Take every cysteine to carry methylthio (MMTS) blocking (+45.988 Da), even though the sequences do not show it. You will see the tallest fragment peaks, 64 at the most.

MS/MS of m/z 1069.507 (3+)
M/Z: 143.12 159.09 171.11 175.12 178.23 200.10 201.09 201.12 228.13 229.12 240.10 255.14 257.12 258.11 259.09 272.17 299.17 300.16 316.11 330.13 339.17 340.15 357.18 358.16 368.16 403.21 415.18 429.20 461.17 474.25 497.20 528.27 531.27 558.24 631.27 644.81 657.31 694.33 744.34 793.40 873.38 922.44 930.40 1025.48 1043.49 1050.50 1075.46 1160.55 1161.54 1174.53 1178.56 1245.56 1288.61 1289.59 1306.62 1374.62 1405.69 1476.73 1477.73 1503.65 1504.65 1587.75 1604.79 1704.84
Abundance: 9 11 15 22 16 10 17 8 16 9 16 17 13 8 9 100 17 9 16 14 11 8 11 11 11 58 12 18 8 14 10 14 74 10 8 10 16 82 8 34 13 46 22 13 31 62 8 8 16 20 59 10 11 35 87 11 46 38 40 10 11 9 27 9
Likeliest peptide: VAEDLESEGLMAEEVQAVQQQEVYGAMPR
How sure: high, 99%
Mods: none
Formula: C135H216N36O50S2
Calculated mass: 3205.4907 Da
Backbone bonds with an ion: 27 of 28
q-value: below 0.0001
Precursor neutral mass: 3205.499 Da
Stretches of unproven order: V1-A2
Explained peaks: 175.12: y1+; 272.17: y2+; 403.21: y3+; 474.25: y4+; 531.27: y5+; 694.33: y6+; 793.40: y7+; 922.44: y8+; 1050.50: y9+; 1178.56: y10+; 1306.62: y11+; 1405.69: y12+; 1476.73: y13+; 1604.79: y14+; 171.11: b2+; 300.16: b3+; 415.18: b4+; 528.27: b5+; 657.31: b6+; 744.34: b7+; 873.38: b8+; 930.40: b9+; 1043.49: b10+; 1174.53: b11+; 1245.56: b12+; 1374.62: b13+; 1503.65: b14+; 255.14: y2-NH3+; 1160.55: y10-H2O+; 1161.54: y10-NH3+; 1288.61: y11-H2O+; 1289.59: y11-NH3+; 644.81: y11-H2O++; 1587.75: y14-NH3+; 1025.48: b10-H2O+; 143.12: a2+; 200.10: int QA; 201.09: int AE; 201.12: int DL-CO; 228.13: int VQ; 229.12: int DL; 240.10: int QE-H2O; 257.12: int QQ; 258.11: int QE; 259.09: int EE; 299.17: int VQA; 316.11: int AED; 330.13: int AEE; 339.17: int EVQ-H2O; 340.15: int EDL-H2O; 357.18: int EVQ; 358.16: int EDL; 429.20: int AEDL; 461.17: int MAEE; 1477.73: y13+ isotope; 1504.65: b14+ isotope

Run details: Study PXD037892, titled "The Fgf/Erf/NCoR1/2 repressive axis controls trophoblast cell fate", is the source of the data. The material is from Mus musculus. Experimental condition: strain: TSGFP trophoblast stem cell line; material: trophoblast stem cells; genotype: Tbl1x-3xFlag overexpression; treatment: PD0325901; dose: 3 µM; extract: anti-FLAG co-immunoprecipitation of nuclear extract, on-bead digest; method: Orbitrap Fusion Lumos. The proteins had been digested by trypsin. Frag. method: HCD.